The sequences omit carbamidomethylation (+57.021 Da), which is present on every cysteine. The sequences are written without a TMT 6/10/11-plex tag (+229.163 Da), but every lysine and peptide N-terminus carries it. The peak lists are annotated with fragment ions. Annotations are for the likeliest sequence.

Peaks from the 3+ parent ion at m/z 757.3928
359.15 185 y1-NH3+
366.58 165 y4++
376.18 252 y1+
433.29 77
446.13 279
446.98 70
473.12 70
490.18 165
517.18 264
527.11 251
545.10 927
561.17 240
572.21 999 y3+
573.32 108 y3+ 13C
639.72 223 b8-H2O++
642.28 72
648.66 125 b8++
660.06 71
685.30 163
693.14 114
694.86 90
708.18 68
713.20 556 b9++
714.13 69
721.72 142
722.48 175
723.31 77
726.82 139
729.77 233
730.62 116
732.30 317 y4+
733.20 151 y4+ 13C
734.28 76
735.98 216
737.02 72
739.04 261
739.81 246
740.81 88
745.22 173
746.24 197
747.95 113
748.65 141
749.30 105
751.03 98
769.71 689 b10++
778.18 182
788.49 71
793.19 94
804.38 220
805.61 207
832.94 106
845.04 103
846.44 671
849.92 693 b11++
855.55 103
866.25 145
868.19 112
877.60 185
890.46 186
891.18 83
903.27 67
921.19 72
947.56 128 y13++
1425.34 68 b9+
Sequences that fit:
1) M(+15.99)FLENETWELCPVK, 90%
Elemental formula: C97[13C]8H162N20[15N]2O29S2
Calculated mass: 2269.1529 Da
Bond coverage: 6 of 13
Protein's organism: Mus musculus
Neutral mass: 2269.157 Da
Stretches of unproven order: F2-W8, P12-V13

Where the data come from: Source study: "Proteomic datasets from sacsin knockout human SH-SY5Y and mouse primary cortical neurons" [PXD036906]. The sample was obtained from Mus musculus. The enzyme used for digestion was trypsin. The method of fragmentation was CID. Fragment masses are of low resolution, good to about 0.5 m/z.